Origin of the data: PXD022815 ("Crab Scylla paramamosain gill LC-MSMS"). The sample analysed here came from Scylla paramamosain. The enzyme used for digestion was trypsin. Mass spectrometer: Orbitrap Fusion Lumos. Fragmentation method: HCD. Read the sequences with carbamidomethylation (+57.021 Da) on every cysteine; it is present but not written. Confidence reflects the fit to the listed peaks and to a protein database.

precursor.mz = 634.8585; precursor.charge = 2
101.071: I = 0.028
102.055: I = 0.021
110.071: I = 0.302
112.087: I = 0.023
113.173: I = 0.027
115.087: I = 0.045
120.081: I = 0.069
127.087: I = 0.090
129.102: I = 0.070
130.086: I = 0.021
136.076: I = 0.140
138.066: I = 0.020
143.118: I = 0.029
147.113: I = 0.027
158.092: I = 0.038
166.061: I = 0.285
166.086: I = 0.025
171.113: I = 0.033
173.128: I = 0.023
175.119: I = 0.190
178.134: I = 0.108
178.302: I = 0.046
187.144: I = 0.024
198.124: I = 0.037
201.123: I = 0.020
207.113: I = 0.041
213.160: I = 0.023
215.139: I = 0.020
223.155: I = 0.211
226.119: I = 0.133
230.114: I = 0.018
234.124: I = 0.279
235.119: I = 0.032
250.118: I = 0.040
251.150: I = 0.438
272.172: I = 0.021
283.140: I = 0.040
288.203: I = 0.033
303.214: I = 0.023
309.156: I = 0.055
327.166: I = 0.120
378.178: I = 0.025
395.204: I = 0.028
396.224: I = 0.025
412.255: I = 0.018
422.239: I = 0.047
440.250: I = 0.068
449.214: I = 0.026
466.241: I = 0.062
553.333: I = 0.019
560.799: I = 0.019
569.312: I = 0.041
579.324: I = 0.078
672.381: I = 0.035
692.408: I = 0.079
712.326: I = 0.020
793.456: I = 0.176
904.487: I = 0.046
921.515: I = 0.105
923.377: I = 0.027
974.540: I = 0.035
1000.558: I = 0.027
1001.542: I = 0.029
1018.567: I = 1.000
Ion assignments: y1+ at 175.12; y3+ at 395.20; y4+ at 466.24; y5+ at 579.32; y6+ at 692.41; y7+ at 793.46; y8+ at 921.52; y9+ at 1018.57; b2+ at 251.15; y1-NH3+ at 158.09; y3-NH3+ at 378.18; y4-NH3+ at 449.21; y8-NH3+ at 904.49; y9-H2O+ at 1000.56; y9-NH3+ at 1001.54; y10-H2O++ at 569.31; b6-H2O+ at 672.38; a2+ at 223.16; int. TI-CO at 187.14; int. PQ-CO at 198.12; int. TI at 215.14; int. PQ at 226.12; int. QT at 230.11; int. HP at 235.12; int. PQT-H2O at 309.16; int. PQT at 327.17; int. PQTI at 440.25; int. PQTII at 553.33; Imm-Q at 101.07; Imm-H at 110.07; Imm-R-NH3 at 112.09; Imm-Y at 136.08
Peptide: LHPQTIIAGYR, probability 99%
Modified residues: none
Chemical formula: C58H93N17O15
Mass error: -1.0 ppm
Explained intensity: 69%
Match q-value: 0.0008
Taxon: Scylla paramamosain
Measured neutral mass: 1267.702 Da
Residues whose order the peaks leave open: L1-H2, G9-Y10